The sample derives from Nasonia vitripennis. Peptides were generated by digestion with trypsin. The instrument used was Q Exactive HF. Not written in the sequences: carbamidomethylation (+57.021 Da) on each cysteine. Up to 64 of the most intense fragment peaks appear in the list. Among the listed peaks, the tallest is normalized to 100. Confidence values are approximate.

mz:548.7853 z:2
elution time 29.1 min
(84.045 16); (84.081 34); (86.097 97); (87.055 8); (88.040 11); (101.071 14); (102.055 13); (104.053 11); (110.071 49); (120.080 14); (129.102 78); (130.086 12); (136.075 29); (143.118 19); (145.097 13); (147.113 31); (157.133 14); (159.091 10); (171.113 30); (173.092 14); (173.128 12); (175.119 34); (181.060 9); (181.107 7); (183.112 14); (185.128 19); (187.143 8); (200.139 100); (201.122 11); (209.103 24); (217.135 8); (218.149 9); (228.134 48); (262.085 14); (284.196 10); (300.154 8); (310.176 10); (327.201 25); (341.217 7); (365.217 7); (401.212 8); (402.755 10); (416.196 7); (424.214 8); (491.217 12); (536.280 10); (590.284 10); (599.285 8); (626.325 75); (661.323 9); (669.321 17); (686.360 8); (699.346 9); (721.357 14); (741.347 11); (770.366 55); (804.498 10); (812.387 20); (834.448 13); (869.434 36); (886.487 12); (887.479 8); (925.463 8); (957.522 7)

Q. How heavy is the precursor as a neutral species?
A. Neutral mass = 2 × (m/z − 1.00728) = 1095.556 Da.

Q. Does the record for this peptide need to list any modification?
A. No, none.

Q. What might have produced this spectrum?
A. NLVTGSTNYK
Probability: 99%
Could also be: n/a

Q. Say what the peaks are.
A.
| m/z | ion |
|---|---|
| 84.081 | imm. K-NH3 |
| 86.097 | imm. L/I |
| 87.055 | a1 |
| 129.102 | y1-H2O |
| 130.086 | y1-NH3 |
| 136.075 | imm. Y |
| 147.113 | y1 |
| 200.139 | a2 |
| 228.134 | b2 |
| 310.176 | y2 |
| 327.201 | b3 |
| 424.214 | y3 |
| 669.321 | y6 |
| 770.366 | y7 |
| 869.434 | y8 |